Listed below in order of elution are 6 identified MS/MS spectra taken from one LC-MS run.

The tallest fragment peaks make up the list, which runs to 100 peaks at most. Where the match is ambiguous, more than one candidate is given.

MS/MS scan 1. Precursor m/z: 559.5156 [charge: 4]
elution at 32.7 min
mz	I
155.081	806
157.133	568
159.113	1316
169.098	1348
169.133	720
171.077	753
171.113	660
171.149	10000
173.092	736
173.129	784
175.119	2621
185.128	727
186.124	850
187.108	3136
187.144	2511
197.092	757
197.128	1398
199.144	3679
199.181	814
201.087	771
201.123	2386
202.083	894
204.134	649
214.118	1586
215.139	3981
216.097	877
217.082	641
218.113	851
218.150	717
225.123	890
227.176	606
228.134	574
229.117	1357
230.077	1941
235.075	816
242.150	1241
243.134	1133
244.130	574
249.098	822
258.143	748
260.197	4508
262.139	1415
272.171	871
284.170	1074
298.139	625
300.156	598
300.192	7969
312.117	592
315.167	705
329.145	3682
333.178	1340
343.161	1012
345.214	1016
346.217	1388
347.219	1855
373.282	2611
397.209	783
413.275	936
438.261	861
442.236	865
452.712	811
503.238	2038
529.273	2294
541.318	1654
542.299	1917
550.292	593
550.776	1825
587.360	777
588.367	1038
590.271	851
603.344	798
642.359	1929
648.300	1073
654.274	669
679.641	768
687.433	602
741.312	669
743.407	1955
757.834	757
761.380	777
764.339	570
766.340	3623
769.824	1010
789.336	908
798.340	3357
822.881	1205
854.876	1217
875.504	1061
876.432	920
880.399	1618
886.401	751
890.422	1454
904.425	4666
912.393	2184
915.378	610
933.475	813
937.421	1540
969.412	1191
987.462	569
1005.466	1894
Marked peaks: y2 +DK = 262.139, y3 +A = 333.178, y6 +SSM[Oxidation] = 654.274, y7 +S = 741.312, y9 +SS = 915.378, y15 2+ = 769.824, y16 2+ +G = 798.340, y17 2+ +L = 854.876, y18 2+ +D = 912.393, y19 2+ +N = 969.412, y20 3+ +V = 679.641, b2 +VV = 199.144, b20 2+ = 987.462, y2-H2O = 244.130, y3-H2O = 315.167, y8-CH4SO = 764.339, y16-CH4SO 2+ = 766.340, y16-H2O 2+ = 789.336, y17-CH4SO 2+ = 822.881, y18-CH4SO 2+ = 880.399, y19-CH4SO 2+ = 937.421, a2 = 171.149, internal LGG = 228.134, internal GGD = 230.077, internal VND = 329.145, internal NDL = 343.161
Rank 1: VVVNDLGGDRHGTSSSSSM[Oxidation]ADK (secure)
Bonds covered: 11 of 21
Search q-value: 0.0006
Observed mass: 2234.033 Da
Order taken from the database: G8-T13, S17-M19, D21-K22

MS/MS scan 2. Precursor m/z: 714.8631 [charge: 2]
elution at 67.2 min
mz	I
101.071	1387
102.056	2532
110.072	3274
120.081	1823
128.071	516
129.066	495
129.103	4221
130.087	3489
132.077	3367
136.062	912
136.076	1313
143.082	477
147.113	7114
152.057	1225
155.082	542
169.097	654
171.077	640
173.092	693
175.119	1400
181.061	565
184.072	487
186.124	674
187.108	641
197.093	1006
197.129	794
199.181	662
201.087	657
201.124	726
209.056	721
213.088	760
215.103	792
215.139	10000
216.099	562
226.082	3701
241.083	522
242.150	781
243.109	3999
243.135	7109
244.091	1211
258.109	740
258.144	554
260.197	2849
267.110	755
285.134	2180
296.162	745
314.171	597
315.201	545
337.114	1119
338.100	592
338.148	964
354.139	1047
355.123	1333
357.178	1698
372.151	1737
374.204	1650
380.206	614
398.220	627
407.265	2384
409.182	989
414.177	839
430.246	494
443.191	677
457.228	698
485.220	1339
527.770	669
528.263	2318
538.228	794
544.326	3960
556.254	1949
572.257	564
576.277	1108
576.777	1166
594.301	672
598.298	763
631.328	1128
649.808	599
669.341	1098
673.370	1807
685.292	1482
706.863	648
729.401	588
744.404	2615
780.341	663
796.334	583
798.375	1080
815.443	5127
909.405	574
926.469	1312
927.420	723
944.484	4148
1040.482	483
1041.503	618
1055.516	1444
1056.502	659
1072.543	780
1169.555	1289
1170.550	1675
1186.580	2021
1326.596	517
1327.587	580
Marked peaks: y1 +K = 147.113, y2 +L = 260.197, y3 +F = 407.265, y4 +H = 544.326, y5 +E = 673.370, y6 +A = 744.404, y7 +A = 815.443, y8 +E = 944.484, y9 +Q = 1072.543, y10 +N = 1186.580, b2 +LE = 243.135, b3 +N = 357.178, y1-H2O = 129.103, y1-NH3 = 130.087, y8-H2O = 926.469, y9-NH3 = 1055.516, y9-H2O 2+ = 527.770, y9-NH3 2+ = 528.263, y10-NH3 = 1169.555, y11-NH3 2+ = 649.808, a2 = 215.139, internal AA = 143.082, internal EA-CO = 173.092, internal EA = 201.087, internal EN-CO = 216.099, internal EN-H2O = 226.082, internal NQ = 243.109, internal EN = 244.091, internal QE = 258.109, internal EH = 267.110, internal HF = 285.134, internal AEH = 338.148, internal ENQ-H2O = 354.139, internal ENQ = 372.151, internal HFL = 398.220, internal AAEH = 409.182, internal EHF = 414.177, internal NQEA = 443.191, imm. Q = 101.071, imm. E = 102.056, imm. H = 110.072, imm. F = 120.081, y10-NH3 isotope = 1170.550
Rank 1: LENQEAAEHFLK (secure)
Bonds covered: 10 of 11
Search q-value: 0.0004
Observed mass: 1427.712 Da
Order taken from the database: L1-E2

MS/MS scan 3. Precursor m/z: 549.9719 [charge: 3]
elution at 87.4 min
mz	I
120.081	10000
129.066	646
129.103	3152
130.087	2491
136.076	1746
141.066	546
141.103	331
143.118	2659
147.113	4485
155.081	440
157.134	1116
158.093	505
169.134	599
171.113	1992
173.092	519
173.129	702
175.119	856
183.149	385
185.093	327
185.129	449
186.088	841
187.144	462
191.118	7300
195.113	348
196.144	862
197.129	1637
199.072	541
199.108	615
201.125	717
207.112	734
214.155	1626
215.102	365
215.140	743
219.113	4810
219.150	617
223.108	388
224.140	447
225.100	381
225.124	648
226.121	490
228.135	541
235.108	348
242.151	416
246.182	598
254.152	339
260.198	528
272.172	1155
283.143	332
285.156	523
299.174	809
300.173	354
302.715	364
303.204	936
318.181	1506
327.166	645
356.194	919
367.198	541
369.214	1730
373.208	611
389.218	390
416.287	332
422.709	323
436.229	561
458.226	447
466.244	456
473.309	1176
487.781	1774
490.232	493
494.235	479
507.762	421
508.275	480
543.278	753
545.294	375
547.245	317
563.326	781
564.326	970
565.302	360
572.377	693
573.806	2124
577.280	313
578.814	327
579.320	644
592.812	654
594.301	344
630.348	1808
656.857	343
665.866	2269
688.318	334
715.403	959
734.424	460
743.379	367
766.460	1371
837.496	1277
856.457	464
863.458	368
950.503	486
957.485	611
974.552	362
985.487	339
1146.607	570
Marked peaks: y1 +K = 147.113, y2 +V = 246.182, y3 +G = 303.204, y4 +L = 416.287, y5 +G = 473.309, y6 +V = 572.377, y8 +GH = 766.460, y9 +A = 837.496, y10 +H = 974.552, y10 2+ = 487.781, y11 2+ +D = 545.294, y12 +G = 1146.607, y12 2+ = 573.806, y13 2+ +I = 630.348, y14 2+ +A = 665.866, y15 2+ +V = 715.403, b2 +AF = 219.113, b3 +V = 318.181, b4 +A = 389.218, y1-H2O = 129.103, y1-NH3 = 130.087, y14-H2O 2+ = 656.857, b3-H2O = 300.173, a2 = 191.118, internal AG = 129.066, internal VA-CO = 143.118, internal AI-CO = 157.134, internal VA = 171.113, internal AI = 185.129, internal GLG = 228.135, internal AIG = 242.151, imm. F = 120.081
Rank 1: AFVAIGDHAGHVGLGVK (secure)
Bonds covered: 14 of 16
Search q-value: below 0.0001
Observed mass: 1646.894 Da
Order taken from the database: A1-F2, G10-H11

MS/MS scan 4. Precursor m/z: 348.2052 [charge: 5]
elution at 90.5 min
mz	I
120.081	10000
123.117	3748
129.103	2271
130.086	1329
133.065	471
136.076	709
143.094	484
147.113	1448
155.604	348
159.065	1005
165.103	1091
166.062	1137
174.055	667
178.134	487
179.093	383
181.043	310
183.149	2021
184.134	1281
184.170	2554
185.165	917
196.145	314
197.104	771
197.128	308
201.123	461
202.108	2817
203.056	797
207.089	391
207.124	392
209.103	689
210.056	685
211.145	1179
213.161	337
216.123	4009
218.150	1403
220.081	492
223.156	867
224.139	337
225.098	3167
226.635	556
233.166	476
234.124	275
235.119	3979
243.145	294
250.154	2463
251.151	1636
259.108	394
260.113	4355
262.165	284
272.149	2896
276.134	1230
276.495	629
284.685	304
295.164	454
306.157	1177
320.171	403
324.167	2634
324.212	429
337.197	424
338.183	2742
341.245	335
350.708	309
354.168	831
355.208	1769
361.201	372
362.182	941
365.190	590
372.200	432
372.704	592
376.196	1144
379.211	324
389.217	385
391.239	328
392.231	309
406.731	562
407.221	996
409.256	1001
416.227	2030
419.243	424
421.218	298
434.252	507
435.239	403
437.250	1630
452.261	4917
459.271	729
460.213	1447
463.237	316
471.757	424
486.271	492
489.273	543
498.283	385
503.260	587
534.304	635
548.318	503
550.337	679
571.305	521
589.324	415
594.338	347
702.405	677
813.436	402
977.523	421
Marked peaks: y1 +K = 147.113, y2 +A = 218.150, y3 +H = 355.208, y4 +P = 452.261, y4 2+ = 226.635, y5 +H = 589.324, y5 2+ = 295.164, y6 +L = 702.405, y8 +FQ = 977.523, y8 2+ = 489.273, y10 2+ +PL = 594.338, y11 3+ +L = 434.252, b2 +IV = 213.161, b4 +SH = 437.250, b5 +L = 550.337, y1-H2O = 129.103, y1-NH3 = 130.086, y2-NH3 = 201.123, y3-H2O = 337.197, y3-NH3 = 338.183, y4-NH3 = 435.239, y7-NH3 = 813.436, y7-NH3 2+ = 407.221, b4-H2O = 419.243, a2 = 185.165, a4 = 409.256, internal PHA = 306.157, internal VSH = 324.167, internal QLH = 379.211, internal LFQ = 389.217, internal PLFQ = 486.271, imm. F = 120.081
Rank 1: IVSHLPLFQLHPHAK (secure)
Bonds covered: 10 of 14
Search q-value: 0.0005
Observed mass: 1735.990 Da
Order taken from the database: I1-V2, S3-H4, P6-L7, F8-Q9

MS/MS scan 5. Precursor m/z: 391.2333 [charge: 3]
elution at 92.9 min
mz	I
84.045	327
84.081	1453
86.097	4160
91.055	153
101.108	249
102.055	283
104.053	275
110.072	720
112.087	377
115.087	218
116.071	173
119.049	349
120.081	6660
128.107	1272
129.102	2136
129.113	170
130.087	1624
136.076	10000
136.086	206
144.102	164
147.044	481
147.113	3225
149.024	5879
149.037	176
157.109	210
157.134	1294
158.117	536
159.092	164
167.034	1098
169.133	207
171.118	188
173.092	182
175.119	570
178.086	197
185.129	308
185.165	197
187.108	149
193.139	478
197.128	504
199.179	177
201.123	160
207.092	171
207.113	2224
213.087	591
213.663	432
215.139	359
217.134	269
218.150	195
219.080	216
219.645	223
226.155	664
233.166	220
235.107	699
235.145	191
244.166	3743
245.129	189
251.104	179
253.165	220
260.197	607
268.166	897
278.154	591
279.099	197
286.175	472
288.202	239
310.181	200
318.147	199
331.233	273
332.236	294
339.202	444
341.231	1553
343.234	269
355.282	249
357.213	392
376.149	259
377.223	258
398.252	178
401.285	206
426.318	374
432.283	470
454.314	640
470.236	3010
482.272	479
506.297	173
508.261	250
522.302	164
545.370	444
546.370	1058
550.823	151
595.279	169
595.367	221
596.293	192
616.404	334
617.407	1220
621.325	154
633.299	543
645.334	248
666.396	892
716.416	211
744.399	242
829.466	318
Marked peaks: y1 +K = 147.113, y2 +P = 244.166, y3 +V = 343.234, y4 +Y = 506.297, y5 +D = 621.325, y9 2+ = 550.823, b2 +AL = 185.129, b3 +R = 341.231, b3 2+ = 171.118, b4 +I = 454.314, b6 +PD = 666.396, y1-H2O = 129.102, y1-NH3 = 130.087, y2-H2O = 226.155, a2 = 157.134, a4 = 426.318, internal PDY = 376.149, internal RIPD = 482.272, imm. K-NH3 = 84.081, imm. L/I = 86.097, imm. K = 101.108, imm. R-NH3 = 112.087, imm. R = 129.113, imm. Y = 136.076
Rank 1: ALRIPDYVPK (secure)
Bonds covered: 9 of 9
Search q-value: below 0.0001
Observed mass: 1170.678 Da
Order taken from the database: none

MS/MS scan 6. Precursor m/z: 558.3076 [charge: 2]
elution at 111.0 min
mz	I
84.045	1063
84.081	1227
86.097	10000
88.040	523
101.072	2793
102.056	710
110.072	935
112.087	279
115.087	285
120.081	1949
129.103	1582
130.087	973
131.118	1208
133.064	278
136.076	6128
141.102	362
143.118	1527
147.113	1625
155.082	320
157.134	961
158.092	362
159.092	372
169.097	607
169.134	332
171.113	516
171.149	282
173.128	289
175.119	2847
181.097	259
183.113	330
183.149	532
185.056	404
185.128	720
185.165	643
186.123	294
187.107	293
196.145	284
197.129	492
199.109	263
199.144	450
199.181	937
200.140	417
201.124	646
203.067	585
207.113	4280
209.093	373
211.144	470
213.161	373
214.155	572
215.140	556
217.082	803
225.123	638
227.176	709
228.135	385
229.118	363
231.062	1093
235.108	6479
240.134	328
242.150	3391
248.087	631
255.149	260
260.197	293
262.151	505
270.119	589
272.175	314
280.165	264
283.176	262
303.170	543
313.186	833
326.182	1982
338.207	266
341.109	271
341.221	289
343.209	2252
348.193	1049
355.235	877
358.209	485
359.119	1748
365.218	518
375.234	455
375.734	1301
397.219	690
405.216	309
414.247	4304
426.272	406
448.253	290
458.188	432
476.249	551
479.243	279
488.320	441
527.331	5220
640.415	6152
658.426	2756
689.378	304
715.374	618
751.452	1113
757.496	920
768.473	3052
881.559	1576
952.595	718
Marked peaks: y1 +R = 175.119, y2 +S = 262.151, y3 +L = 375.234, y4 +L = 488.320, y6 +VA = 658.426, y7 +V = 757.496, b2 +DD = 231.062, b3 +Q = 359.119, b4 +V = 458.188, y1-NH3 = 158.092, y3-NH3 = 358.209, y6-H2O = 640.415, b3-H2O = 341.109, a1 = 88.040, a2 = 203.067, imm. Q-NH3 = 84.045, imm. L/I = 86.097, imm. Q = 101.072, imm. R-NH3 = 112.087
Rank 1: DDQVVALLSR (secure)
Bonds covered: 7 of 9
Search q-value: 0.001
Observed mass: 1114.601 Da
Order taken from the database: V5-A6
Further peaks fit a co-eluting peptide: YALQLIAPAR (2+), giving b2 = 235.108, y3 = 343.209, b3 = 348.193, y4 = 414.247, b4 = 476.249, y5 = 527.331, y7 = 768.473, y8 = 881.559, y9 = 952.595

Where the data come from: The study's record names Caenorhabditis elegans and Homo sapiens. Protease: trypsin. The instrument was Q Exactive HF, and the fragmentation method was HCD.